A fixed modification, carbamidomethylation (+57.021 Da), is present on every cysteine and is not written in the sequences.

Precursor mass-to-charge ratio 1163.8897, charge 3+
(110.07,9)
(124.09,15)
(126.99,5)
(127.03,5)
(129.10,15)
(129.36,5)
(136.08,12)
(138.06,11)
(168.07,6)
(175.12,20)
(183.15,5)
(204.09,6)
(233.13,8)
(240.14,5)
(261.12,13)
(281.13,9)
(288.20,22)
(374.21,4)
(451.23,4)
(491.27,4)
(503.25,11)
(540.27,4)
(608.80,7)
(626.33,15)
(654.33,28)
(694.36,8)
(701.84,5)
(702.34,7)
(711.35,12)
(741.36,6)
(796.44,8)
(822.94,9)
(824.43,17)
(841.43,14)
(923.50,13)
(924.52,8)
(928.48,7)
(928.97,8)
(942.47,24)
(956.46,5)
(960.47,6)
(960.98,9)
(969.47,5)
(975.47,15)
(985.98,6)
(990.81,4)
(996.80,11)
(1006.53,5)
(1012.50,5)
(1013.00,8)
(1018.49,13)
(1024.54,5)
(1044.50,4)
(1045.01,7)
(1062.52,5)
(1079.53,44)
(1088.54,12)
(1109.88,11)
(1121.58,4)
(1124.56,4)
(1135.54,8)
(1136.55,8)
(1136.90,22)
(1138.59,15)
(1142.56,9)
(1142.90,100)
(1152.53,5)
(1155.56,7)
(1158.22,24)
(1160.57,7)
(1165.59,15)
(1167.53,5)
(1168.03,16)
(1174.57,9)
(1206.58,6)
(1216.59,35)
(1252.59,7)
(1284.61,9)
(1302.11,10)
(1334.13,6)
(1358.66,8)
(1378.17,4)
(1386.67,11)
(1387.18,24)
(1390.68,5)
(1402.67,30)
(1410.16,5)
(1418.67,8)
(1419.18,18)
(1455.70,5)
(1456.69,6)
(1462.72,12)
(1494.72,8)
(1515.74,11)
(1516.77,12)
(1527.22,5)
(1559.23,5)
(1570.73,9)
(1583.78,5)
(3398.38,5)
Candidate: YPIEHGIITNW[Oxidation]DDM[Oxidation]EKIWHHTFYNELR (70%)
Observed mass: 3488.647 Da
Peak annotations: immonium H at 110.07; immonium Y at 136.08; y1 at 175.12; a2 at 233.13; b2 at 261.12; y2 at 288.20; b3 at 374.21; b4 at 503.25; y8^2+ at 540.27; y9^2+ at 608.80; y5 at 694.36; y10^2+ at 701.84; y10^2+ iso1 at 702.34; y6 at 841.43; b8 at 923.50; y7 at 942.47; y14^2+ at 960.47; y14^2+ iso1 at 960.98; b9 at 1024.54; b17^2+ at 1044.50; y8 at 1079.53; b10-NH3 at 1121.58; b10 at 1138.59; parent-NH3^3+ at 1158.22; y17-H2O^2+ at 1167.53; y17-NH3^2+ at 1168.03; y9 at 1216.59; y10 at 1402.67; b12 at 1455.70; b12 iso1 at 1456.69; y11 at 1515.74; b13 at 1570.73

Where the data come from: Biological source: Homo sapiens. Experimental condition: material: integrin adhesion complexes from keratinocytes; time: 72 h culture; extract: DTBP-crosslinked integrin adhesion complex isolation, in-gel trypsin digestion. Digested with trypsin. Spectra from Q Exactive HF.